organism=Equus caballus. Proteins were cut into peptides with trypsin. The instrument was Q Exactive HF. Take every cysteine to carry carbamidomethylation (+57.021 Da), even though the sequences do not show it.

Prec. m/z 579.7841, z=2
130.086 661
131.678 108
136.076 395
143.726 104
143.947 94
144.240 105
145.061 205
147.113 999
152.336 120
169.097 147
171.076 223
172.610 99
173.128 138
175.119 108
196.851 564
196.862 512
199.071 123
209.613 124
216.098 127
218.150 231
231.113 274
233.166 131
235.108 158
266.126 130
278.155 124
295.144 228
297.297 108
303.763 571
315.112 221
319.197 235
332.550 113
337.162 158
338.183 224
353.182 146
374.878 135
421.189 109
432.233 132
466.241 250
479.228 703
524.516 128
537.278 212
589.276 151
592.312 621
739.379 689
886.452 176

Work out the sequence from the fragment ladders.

Precursor m/z 579.7841, charge 2+, neutral mass 1157.554 Da.

For the y series, read from the C-terminus and start from water plus a proton (19.018):
y1 147.113: +128.095 = K
y2 218.150: +71.037 = A
y3 319.197: +101.047 = T
y4 479.228: +160.031 = C(+57.02)
y5 592.312: +113.084 = L/I
y6 739.379: +147.067 = F
y7 886.452: +147.073 = F
Whole peptide (MH+) minus the last y ion: 272.11 = a gap of unknown composition

These singly charged ions give only part of the sequence: [272.11]FFLCTAK. L = Leu or Ile.

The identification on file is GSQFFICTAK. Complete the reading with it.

The gap of 272.11 is GSQ, calculated 272.112.
Calculated mass 1157.554 Da; observed 1157.554 Da.

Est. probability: 0.99
Annotation: 130.086 (y1-NH3), 145.061 (b2), 147.113 (y1), 218.150 (y2), 319.197 (y3), 421.189 (internal-FIC), 479.228 (y4), 592.312 (y5), 739.379 (y6), 886.452 (y7)